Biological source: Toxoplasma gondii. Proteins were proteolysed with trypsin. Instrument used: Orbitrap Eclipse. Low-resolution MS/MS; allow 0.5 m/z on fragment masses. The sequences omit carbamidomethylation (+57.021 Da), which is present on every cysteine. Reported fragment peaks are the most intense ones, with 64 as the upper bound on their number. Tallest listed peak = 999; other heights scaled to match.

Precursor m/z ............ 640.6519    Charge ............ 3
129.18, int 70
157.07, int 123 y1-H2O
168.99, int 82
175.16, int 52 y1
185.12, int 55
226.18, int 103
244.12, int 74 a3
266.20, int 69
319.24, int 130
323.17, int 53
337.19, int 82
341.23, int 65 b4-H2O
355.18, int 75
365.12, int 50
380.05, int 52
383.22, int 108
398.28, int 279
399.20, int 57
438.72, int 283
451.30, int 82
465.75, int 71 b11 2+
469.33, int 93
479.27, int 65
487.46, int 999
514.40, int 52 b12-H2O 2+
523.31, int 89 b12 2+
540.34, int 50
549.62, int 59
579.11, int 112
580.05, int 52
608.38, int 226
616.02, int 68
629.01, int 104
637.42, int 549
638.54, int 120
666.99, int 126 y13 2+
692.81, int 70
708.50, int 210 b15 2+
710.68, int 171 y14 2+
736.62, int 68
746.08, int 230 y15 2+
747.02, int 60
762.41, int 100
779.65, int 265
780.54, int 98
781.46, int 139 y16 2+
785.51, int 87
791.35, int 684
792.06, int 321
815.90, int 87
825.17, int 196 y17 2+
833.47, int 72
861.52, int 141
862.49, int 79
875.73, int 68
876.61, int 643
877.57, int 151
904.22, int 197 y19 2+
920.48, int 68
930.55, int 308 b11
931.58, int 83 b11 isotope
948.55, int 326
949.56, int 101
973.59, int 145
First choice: IGTSAASGVADDDRVSAATR
Assignment confidence: very high, 99%
Monoisotopic mass: 1918.9344 Da
Precursor mass error: -0.3 ppm
Intensity explained: 22%
Bonds covered: 10 of 19
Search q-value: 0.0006
From protein: EF hand domain-containing protein (TGME49_216620, A0A125YJZ8)
Residues: 2621-2640
Species: Toxoplasma gondii